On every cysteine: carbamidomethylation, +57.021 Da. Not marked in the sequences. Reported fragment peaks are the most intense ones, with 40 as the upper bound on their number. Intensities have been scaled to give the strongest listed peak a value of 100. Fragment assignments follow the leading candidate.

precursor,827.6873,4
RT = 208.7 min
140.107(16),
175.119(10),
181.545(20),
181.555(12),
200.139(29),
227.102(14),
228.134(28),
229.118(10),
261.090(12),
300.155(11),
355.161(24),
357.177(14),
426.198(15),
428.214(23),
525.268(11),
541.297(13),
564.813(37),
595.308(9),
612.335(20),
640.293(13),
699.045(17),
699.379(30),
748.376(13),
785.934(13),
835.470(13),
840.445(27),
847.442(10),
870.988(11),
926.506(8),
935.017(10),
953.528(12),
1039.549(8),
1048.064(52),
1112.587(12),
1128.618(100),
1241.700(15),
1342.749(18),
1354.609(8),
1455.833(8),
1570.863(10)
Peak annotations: 175.119 y1, 748.376 y6, 847.442 y7, 1128.618 y9, 564.813 y9++, 1241.700 y10, 1342.749 y11, 1455.833 y12, 1570.863 y13, 785.934 y13++, 835.470 y14++, 870.988 y15++, 935.017 y16++, 1048.064 y18++, 699.045 y18+++, 1112.587 y19++, 228.134 b2, 357.177 b3, 428.214 b4, 541.297 b5, 612.335 b6, 840.445 b8, 953.528 b9, 926.506 y16-NH3++, 1039.549 y18-NH3++, 595.308 b6-NH3, 200.139 a2, 227.102 int(EP), 229.118 int(LD), 261.090 int(ME), 300.155 int(ALD), 355.161 int(PEQ), 426.198 int(PEQA), 525.268 int(PEQAV), 640.293 int(PEQAVD), 699.379 y18+++ isotope
Possible sequences:
1. NLEALALDLMEPEQAVDLTLPK[Propionyl]VEAMNKR [probable, 90%]
Formula: C144H243N37O47S2; Monoisotopic mass: 3306.7204 Da; Explained intensity: 92%; Bonds covered: 20 of 28; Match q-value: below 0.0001; Protein match: X-ray repair cross-complementing protein 6 (XRCC6, P12956); Location: 489-517; Species: Homo sapiens; Neutral mass: 3306.720 Da

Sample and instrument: The study covers Escherichia coli and Homo sapiens. Conditions of this sample: strain: A549; material: cells; treatment: no fixation; dose: 1 mM labeling reagent; time: 30 min labeling; medium: Ham's F-12K with 10% FBS. The sample was digested using trypsin. MS/MS on Orbitrap Eclipse, fragmentation by HCD.